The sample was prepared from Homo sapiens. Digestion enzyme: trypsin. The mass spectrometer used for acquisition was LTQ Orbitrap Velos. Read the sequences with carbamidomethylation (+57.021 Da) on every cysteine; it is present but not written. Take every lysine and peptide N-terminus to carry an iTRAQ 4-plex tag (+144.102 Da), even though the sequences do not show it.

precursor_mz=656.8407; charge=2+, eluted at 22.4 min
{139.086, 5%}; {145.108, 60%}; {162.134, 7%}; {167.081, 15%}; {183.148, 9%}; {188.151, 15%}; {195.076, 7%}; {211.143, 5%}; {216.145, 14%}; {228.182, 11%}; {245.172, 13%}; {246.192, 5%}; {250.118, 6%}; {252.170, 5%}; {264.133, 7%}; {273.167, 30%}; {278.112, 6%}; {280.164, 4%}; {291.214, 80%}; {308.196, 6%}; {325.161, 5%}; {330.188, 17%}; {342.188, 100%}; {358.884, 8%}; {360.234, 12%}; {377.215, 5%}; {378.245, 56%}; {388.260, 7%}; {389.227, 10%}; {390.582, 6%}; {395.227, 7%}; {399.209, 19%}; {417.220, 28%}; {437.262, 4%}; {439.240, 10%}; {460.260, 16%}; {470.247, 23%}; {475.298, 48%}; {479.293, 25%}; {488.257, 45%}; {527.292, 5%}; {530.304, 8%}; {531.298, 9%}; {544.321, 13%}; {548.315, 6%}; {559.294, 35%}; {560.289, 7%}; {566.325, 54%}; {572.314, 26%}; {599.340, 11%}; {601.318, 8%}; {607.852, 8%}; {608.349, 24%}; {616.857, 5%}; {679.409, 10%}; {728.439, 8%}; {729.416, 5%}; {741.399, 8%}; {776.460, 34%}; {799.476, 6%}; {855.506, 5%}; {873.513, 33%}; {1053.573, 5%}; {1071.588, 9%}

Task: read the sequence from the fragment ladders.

The precursor sits at m/z 656.8407 with charge 2+, so the neutral mass is 1311.667 Da.

Series: y; read from: C-terminus; start: water plus a proton (19.018):
y1 291.214: +272.196 = K(+144.10)
y2 378.245: +87.031 = S
y3 479.293: +101.048 = T
y4 566.325: +87.032 = S
y5 679.409: +113.084 = L/I
y6 776.460: +97.051 = P
y7 873.513: +97.053 = P
The last y ion falls 439.16 short of MH+, which corresponds to unidentified residues

Result: [439.16]PPLSTSK, incomplete where a mass is shown. Mass does not tell L from I, so L stands for either.

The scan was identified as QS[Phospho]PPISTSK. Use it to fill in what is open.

439.16 Da is [iTRAQ4plex]-QS[Phospho], whose residues add up to 439.159.
Peptide mass: 1311.668 Da (calculated).

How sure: almost certain, 99%
Peak assignments:
m/z 145.11: cleaved tag
m/z 183.15: int. PI-CO
m/z 211.14: int. PI
m/z 245.17: a_1
m/z 273.17: b_1
m/z 291.21: y_1
m/z 308.20: int. PPI
m/z 342.19: b_2-H3PO4
m/z 360.23: y_2-H2O
m/z 378.25: y_2
m/z 395.23: int. PPIS
m/z 437.26: y_7^2
m/z 439.24: b_3-H3PO4
m/z 479.29: y_3
m/z 548.32: y_4-H2O
m/z 566.33: y_4
m/z 607.85: p-H3PO4^2
m/z 679.41: y_5
m/z 776.46: y_6
m/z 855.51: y_7-H2O
m/z 873.51: y_7